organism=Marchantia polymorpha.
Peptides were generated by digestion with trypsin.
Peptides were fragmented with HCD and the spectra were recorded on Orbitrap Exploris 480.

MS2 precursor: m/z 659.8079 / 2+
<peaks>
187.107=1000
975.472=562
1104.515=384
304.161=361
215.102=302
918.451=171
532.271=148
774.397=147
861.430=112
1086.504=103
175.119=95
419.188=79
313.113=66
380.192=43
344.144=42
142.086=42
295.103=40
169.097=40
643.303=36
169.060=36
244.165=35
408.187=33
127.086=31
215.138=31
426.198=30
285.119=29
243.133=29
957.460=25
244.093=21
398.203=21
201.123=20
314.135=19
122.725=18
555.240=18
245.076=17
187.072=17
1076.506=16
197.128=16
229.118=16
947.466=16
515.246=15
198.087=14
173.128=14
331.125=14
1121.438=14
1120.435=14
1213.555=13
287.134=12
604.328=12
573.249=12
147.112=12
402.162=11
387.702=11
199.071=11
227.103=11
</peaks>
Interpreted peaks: 187.107: a2; 975.472: y9; 1104.515: y10; 304.161: y2; 215.102: b2; 918.451: y8; 532.271: y4; 774.397: y6; 861.430: y7; 1086.504: y10-H2O; 175.119: y1; 419.188: y3; 344.144: b3; 643.303: y5-H2O; 169.060: EG-H2O internal; 215.138: LE-CO internal; 243.133: LE internal; 957.460: y9-H2O; 244.093: EGG internal; 201.123: SL internal; 245.076: DE internal; 187.072: EG internal; 229.118: VE internal; 515.246: y4-NH3; 173.128: SL-CO internal; 331.125: EGGS internal; 287.134: y2-NH3; 402.162: y3-NH3; 387.702: y6++
Peptide candidates:
1. DVEGGSLELDER: almost certain, 99%
Molecular formula: C53H87N15O24
Monoisotopic mass: 1317.6048 Da
Error: -2.7 ppm
Explained intensity: 86%
Bonds covered: 9 of 11
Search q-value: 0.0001